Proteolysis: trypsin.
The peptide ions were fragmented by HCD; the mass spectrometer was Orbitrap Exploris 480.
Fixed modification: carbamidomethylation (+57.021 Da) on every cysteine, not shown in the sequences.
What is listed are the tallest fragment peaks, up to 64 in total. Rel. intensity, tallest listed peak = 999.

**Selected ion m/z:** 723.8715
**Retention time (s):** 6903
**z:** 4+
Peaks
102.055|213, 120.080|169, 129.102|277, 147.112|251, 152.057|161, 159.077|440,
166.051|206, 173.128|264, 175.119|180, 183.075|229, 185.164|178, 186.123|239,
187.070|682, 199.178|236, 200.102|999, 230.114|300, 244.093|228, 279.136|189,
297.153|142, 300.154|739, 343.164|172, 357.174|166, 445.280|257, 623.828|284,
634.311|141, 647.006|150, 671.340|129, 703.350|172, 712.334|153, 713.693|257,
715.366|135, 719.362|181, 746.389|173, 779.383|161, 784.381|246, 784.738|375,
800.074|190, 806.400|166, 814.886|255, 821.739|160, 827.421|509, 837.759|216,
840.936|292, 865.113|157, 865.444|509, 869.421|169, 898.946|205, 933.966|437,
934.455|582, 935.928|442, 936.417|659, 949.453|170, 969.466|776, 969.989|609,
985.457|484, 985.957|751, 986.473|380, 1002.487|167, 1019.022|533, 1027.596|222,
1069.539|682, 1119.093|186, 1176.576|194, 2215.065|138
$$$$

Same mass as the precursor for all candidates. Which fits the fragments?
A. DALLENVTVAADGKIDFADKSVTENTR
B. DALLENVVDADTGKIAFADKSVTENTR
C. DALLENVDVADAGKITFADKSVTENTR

Chosen: A (DALLENVTVAADGKIDFADKSVTENTR). The matched b and y ions number 15 for A, 11 for B and 11 for C.

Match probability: 0.99
Fragment matches:
y18(2+)	969.466
b3	300.154
b2	187.070
y20(2+)	1069.539
y19(2+)	1019.022
y23(3+)	827.421
a2	159.077
y17(2+)	933.966
y15(2+)	840.936
int. ADG	244.093
imm. E	102.055
y21(2+)	1119.093
y6	719.362
y1	175.119
y21(3+)	746.389
int. ENV	343.164
imm. F	120.080
y7	806.400
y24(3+)	865.113
y11(2+)	634.311